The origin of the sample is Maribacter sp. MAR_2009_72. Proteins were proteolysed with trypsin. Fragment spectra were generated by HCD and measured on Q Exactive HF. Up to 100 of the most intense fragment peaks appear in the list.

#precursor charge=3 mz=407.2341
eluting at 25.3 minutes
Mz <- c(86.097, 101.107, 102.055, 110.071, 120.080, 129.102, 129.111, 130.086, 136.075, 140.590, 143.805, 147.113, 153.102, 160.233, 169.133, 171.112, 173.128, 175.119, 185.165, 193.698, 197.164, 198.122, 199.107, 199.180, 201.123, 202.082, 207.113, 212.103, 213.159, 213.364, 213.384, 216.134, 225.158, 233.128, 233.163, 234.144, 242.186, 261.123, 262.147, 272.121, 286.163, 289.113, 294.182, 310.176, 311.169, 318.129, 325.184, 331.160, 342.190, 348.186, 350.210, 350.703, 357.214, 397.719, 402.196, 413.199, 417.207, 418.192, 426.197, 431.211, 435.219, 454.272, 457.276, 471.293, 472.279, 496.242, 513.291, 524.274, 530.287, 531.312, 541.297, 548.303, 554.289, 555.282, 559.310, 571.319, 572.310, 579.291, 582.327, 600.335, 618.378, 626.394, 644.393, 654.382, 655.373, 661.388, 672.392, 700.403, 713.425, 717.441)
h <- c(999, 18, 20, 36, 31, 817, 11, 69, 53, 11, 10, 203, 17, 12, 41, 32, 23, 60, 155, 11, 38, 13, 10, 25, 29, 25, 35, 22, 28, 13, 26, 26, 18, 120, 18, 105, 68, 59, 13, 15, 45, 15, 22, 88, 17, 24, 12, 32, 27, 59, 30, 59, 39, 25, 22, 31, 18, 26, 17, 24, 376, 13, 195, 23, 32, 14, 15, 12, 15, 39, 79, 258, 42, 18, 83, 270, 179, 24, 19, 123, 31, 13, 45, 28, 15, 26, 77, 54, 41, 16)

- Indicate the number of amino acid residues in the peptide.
  It has 11 residues.

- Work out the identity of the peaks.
  86.10 immonium L/I | 101.11 a1 | 102.06 immonium E | 129.10 y1-18 | 130.09 y1-17 | 147.11 y1 | 173.13 SL-28 internal | 201.12 SL internal | 202.08 SN internal | 216.13 y2-18 | 225.16 b2-17 | 234.14 y2 | 242.19 b2 | 289.11 SNS internal | 318.13 TES internal | 331.16 y3-17 | 348.19 y3 | 402.20 ISNS internal | 417.21 y4-18 | 418.19 y4-17 | 431.21 ITES internal | 435.22 y4 | 472.28 b4 | 530.29 y5-18 | 531.31 a5 | 541.30 b5-18 | 548.30 y5 | 559.31 b5 | 644.39 a6 | 654.38 b6-18 | 655.37 b6-17 | 661.39 y6 | 672.39 b6

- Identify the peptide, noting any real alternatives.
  {"KITESLISNSK": "99%"}